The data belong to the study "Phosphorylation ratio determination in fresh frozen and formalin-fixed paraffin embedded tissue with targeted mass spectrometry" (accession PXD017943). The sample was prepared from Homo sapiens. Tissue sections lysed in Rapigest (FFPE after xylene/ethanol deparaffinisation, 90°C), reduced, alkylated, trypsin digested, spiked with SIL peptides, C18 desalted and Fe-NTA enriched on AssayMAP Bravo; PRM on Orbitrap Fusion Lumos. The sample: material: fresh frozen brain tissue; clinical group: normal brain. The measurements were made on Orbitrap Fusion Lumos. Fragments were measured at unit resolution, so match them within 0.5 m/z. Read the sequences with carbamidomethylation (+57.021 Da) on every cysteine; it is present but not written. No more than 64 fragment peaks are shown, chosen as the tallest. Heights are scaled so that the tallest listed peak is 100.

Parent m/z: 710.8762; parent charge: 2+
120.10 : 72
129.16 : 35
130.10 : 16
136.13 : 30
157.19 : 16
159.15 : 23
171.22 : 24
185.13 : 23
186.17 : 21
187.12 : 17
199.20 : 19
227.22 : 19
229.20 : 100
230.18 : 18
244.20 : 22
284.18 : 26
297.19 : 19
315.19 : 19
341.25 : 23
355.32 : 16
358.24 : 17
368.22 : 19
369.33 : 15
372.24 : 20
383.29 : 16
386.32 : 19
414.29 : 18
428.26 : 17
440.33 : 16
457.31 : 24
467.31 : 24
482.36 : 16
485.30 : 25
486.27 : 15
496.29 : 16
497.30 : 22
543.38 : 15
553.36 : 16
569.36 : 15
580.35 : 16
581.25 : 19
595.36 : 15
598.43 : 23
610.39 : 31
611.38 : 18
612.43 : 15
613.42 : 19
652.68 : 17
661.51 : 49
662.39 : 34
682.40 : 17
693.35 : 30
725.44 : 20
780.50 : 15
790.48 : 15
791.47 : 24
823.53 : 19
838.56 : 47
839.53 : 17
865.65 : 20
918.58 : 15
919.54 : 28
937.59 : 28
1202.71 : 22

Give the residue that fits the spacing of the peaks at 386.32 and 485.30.
Gap: 98.98 | Match: valine (V) | Residue mass: 99.07

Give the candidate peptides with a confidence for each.
LGGSAVIS[+79.9663]LEGKPL (very strong)

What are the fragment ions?
171.22 b2, 229.20 y2, 297.19 b4-H2O, 315.19 b4, 358.24 a5, 368.22 b5-H2O, 386.32 b5, 414.29 y4, 457.31 a6, 467.31 b6-H2O, 485.30 b6, 543.38 y5, 580.35 b7-H2O, 598.43 b7, 661.51 prec-H3PO4++, 725.44 y7-H3PO4, 780.50 b9-H3PO4, 823.53 y7, 838.56 y8-H3PO4, 839.53 y8-H3PO4 M+1, 918.58 y8-H2O, 919.54 y8-NH3, 937.59 y9-H3PO4